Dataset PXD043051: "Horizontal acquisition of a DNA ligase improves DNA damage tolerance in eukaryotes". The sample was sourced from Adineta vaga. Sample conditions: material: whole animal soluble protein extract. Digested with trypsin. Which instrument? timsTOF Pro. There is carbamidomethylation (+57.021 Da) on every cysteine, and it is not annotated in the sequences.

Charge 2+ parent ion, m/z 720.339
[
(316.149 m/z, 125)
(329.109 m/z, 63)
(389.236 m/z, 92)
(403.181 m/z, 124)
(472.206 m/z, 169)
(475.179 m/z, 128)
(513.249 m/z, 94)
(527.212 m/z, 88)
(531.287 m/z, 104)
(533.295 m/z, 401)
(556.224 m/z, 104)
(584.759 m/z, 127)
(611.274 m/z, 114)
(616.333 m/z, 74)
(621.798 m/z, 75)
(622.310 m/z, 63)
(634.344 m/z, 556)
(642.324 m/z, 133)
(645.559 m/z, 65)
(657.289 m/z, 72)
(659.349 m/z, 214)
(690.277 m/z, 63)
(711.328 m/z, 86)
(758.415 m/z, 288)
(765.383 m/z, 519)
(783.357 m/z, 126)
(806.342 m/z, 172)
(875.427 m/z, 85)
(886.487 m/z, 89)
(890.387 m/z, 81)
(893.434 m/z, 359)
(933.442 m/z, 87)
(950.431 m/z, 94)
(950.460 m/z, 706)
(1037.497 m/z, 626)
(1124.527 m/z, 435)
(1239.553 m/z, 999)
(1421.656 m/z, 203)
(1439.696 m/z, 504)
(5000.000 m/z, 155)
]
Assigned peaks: y3 +ELK = 389.236, y5 +GS = 533.295, y6 +T = 634.344, y7 +M = 765.383, y8 +Q = 893.434, y9 +G = 950.460, y10 +S = 1037.497, y11 +S = 1124.527, y12 +D = 1239.553, b3 +SID = 316.149, b4 +S = 403.181, b8 = 806.342, y6-H2O = 616.333, y8-H2O = 875.427, y9-NH3 = 933.442, y12-H2O++ = 611.274, b5-H2O = 472.206, b7-H2O = 657.289, p-H2O++ = 711.328
Assignment: SIDSSGQMTGSELK
Match probability: 99%
Modifications: none; Elemental formula: C57H98N16O25S; Calculated monoisotopic mass: 1438.6610 Da; Intensity explained: 67%; Bond coverage: 9 of 13; Neutral mass: 1438.663 Da; Order taken from the database: S1-I2, G10-S11, E12-K14